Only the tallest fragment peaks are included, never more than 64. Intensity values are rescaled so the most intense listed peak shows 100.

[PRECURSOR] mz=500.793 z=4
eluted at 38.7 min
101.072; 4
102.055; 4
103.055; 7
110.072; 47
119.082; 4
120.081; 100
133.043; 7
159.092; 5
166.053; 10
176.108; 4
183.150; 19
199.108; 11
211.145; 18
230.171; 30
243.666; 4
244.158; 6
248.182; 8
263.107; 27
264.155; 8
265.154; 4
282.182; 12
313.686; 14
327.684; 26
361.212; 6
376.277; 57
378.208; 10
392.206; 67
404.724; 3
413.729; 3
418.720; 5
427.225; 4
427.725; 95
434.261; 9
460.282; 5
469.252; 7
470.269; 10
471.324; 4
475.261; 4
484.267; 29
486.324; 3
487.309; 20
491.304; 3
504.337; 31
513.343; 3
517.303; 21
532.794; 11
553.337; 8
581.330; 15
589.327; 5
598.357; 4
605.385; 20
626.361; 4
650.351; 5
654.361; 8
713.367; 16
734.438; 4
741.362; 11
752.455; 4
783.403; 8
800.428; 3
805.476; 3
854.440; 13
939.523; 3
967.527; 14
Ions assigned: Imm-Q at 101.07, Imm-E at 102.06, Imm-H at 110.07, Imm-F at 120.08, LP-CO internal at 183.15, LP internal at 211.15, whole tag at 230.17, y2-NH3^2 at 244.16, ALP internal at 282.18, b4^2 at 327.68, b1 at 361.21, y1 at 376.28, b5^2 at 392.21, b6-H2O^2 at 418.72, b6^2 at 427.73, b2 at 460.28, b7-H2O^2 at 475.26, b7^2 at 484.27, y2-H2O at 486.32, y2-NH3 at 487.31, y2 at 504.34, b3 at 517.30, b8^2 at 532.79, y3 at 605.39, b4 at 654.36, y4-H2O at 734.44, y4 at 752.46, b5 at 783.40, y5-H2O at 805.48, b6 at 854.44, b7 at 967.53
Likeliest peptide: (+229.16)-MVGHEALPLAFTQK(+229.16)
Confidence in the match: 99%
Mods: a TMT 6/10/11-plex tag on the N-terminus and a TMT 6/10/11-plex tag on K14
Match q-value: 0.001
Neutral mass: 1999.143 Da
Cleavage: one end was not made by the enzyme

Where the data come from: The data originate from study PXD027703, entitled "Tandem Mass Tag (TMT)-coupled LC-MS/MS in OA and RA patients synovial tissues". Biological source: Homo sapiens. Recorded for this sample: run type: fraction series; material: synovial tissue; mixed groups: rheumatoid arthritis pools and osteoarthritis pools; extract: high pH reversed-phase peptide fraction. Protease for the digest: trypsin. Tandem mass spectra were obtained on Q Exactive by means of HCD fragmentation.